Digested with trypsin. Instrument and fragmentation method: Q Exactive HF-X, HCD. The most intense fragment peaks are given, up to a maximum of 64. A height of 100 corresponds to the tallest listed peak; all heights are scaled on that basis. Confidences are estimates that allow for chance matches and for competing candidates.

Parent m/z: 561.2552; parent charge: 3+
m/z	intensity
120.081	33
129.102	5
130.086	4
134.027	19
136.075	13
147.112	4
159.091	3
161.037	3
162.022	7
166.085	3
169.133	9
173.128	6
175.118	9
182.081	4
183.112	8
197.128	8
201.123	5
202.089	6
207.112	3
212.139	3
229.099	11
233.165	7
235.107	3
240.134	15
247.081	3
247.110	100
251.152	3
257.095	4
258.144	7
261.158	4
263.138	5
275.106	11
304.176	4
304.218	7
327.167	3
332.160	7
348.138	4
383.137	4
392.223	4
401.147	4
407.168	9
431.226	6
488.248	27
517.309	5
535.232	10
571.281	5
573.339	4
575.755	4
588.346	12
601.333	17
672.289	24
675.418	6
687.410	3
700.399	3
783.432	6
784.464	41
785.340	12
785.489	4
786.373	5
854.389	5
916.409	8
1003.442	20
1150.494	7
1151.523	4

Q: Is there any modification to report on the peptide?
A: Yes, report carboxymethylation on C1 and carboxymethylation on C13.

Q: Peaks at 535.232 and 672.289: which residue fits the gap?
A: The distance between the peaks is 137.057, which fits the residue mass of histidine (H), 137.059.

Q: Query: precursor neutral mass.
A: The value is 1680.744 Da, the product of (m/z − 1.00728) and 3.

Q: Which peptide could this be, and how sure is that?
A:
* C[+58.0055]LGSLFSMLHQAC[+58.0055]R, probability 99%

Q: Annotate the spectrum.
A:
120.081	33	imm. F
129.102	5	?
130.086	4	?
134.027	19	a1
136.075	13	?
147.112	4	?
159.091	3	?
161.037	3	?
162.022	7	?
166.085	3	?
169.133	9	?
173.128	6	internal-SL-CO
175.118	9	y1
182.081	4	?
183.112	8	internal-SL-H2O
197.128	8	?
201.123	5	internal-SL
202.089	6	?
207.112	3	internal-FS-CO
212.139	3	?
229.099	11	?
233.165	7	internal-LF-CO
235.107	3	internal-FS
240.134	15	internal-LGS-H2O
247.081	3	?
247.110	100	a2
251.152	3	internal-LH
257.095	4	b2-H2O
258.144	7	internal-LGS
261.158	4	internal-LF
263.138	5	?
275.106	11	b2
304.176	4	?
304.218	7	?
327.167	3	?
332.160	7	internal-SML
348.138	4	?
383.137	4	?
392.223	4	?
401.147	4	b4-H2O
407.168	9	y3
431.226	6	?
488.248	27	?
517.309	5	?
535.232	10	y4
571.281	5	?
573.339	4	?
575.755	4	y9 2+
588.346	12	?
601.333	17	?
672.289	24	y5
675.418	6	?
687.410	3	?
700.399	3	?
783.432	6	?
784.464	41	?
785.340	12	?
785.489	4	?
786.373	5	?
854.389	5	?
916.409	8	y7
1003.442	20	y8
1150.494	7	y9
1151.523	4	?

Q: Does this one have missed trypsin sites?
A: No, none.